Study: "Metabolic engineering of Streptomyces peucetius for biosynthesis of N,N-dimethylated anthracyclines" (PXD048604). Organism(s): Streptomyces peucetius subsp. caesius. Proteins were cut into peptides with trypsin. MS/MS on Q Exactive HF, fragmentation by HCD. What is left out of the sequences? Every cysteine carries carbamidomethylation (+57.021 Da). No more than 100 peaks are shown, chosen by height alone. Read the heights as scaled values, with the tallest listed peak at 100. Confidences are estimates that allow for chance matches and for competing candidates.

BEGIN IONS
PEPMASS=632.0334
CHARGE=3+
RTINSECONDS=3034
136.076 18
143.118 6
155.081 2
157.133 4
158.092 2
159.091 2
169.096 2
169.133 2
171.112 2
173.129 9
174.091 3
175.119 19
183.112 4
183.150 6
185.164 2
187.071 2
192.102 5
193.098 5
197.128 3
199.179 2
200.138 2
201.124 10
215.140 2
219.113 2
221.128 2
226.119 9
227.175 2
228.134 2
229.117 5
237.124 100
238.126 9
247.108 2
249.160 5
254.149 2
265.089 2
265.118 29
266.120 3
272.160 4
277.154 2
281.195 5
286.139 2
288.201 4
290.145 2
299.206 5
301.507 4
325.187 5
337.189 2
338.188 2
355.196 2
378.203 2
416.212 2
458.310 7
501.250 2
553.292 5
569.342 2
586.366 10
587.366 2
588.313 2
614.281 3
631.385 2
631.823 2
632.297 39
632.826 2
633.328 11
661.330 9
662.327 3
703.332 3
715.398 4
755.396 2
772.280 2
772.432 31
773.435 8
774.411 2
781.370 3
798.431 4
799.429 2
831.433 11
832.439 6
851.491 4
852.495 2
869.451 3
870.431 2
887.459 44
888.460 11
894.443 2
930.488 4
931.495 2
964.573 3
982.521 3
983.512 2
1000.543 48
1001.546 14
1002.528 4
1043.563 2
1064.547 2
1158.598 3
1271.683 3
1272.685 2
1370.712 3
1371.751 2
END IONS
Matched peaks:
* 158.092 = y1-NH3
* 175.119 = y1
* 183.112 = b2-NH3
* 200.138 = b2
* 254.149 = b5-NH3++
* 281.195 = b3-H2O
* 290.145 = y2
* 299.206 = b3
* 416.212 = y8++
* 661.330 = y6
* 662.327 = y6 isotope
* 774.411 = y7
* 798.431 = y15++
* 831.433 = y8
* 832.439 = y8 isotope
* 851.491 = b8
* 852.495 = b8 isotope
* 930.488 = y9
* 931.495 = y9 isotope
* 964.573 = b9
* 1043.563 = y10
* 1158.598 = y11
* 1271.683 = y12
* 1272.685 = y12 isotope
First choice: KAVPQVLDLVGLGGKEDR - firm, 98%
Precursor mass error: +5.3 ppm
Intensity explained: 15%
Cleavages seen: 11 of 17
Organism: Streptomyces peucetius
Neutral mass: 1893.078 Da
Order not fixed by the main ion series: K1-A2, P4-V6, G13-E16